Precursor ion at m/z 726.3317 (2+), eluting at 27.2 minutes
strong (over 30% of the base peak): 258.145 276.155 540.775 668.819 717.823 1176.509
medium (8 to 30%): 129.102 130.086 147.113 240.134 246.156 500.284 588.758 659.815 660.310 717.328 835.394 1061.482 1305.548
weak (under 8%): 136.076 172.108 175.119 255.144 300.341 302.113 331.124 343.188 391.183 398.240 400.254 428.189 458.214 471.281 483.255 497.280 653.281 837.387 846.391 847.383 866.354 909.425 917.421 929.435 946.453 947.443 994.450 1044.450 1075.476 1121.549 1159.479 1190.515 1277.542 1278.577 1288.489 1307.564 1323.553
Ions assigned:
- y10++, 668.819
- y2, 276.155
- y2-H2O, 258.145
- b9, 1176.509
- parent-NH3++, 717.823
- y1, 147.113
- y1-H2O, 129.102
- parent-H2O++, 717.328
- b8, 1061.482
- y1-NH3, 130.086
- y10-NH3++, 660.310
- b9++, 588.758
- b10, 1305.548
- y10-H2O++, 659.815
- b10++, 653.281
- y3, 391.183
- b3, 458.214
- b6, 846.391
- y8, 994.450
- b7, 947.443
- y7, 866.354
- b9-NH3, 1159.479
- b2, 302.113
- int. WRK, 471.281
- int. TND, 331.124
- b7-H2O, 929.435
- int. WR, 343.188
- b8-NH3, 1044.450
Peptide matches:
  DWRKEMTNDEK, probability 99%
Chemical formula: C60H94N18O22S
Mass error: -1.5 ppm
Explained intensity: 71%
Bond coverage: 9 of 10
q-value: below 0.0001

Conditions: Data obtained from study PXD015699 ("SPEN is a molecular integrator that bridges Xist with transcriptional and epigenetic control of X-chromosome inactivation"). Biological source: Mus musculus. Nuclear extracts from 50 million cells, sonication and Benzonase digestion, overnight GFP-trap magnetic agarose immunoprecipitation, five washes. Sample details: material: nuclear extract; extract: GFP-trap immunoprecipitate. For digestion, trypsin was used. Acquired on Q Exactive HF-X with HCD.